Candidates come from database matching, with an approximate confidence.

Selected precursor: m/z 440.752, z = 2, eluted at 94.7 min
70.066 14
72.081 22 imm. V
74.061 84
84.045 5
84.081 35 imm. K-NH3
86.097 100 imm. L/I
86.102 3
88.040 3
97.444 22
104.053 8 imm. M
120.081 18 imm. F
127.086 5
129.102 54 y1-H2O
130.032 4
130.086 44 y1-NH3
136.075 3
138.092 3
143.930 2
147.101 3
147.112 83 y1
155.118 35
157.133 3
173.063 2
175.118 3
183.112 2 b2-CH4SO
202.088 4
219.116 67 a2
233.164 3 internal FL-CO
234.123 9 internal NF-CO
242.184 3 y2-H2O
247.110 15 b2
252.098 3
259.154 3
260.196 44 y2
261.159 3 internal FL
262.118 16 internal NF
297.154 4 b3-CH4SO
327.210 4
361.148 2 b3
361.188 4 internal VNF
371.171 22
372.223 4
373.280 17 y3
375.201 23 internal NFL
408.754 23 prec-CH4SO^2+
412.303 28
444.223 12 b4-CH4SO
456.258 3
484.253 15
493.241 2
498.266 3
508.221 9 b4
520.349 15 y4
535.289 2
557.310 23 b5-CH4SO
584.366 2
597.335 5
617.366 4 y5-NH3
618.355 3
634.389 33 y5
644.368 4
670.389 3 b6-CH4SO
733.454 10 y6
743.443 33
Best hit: M[Oxidation]VNFLLK - 99%
Modified residues: oxidation on M1; Chemical formula: C41H69N9O10S; Calculated mass: 879.4888 Da; Protein's organism: Mus musculus; Order taken from the database: none

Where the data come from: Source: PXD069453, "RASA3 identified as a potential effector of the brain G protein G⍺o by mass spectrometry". The specimen is from Mus musculus. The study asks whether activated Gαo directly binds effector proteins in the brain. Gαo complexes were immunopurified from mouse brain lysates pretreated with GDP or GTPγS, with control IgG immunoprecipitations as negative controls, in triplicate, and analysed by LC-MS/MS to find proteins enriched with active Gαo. Conditions of this sample: material: whole brain lysate immunoprecipitate; treatment: control IgG IP; extract: gel plug in-gel tryptic digest. Proteins were cut into peptides with trypsin. The peptide ions were fragmented by HCD; the mass spectrometer was Q Exactive Plus.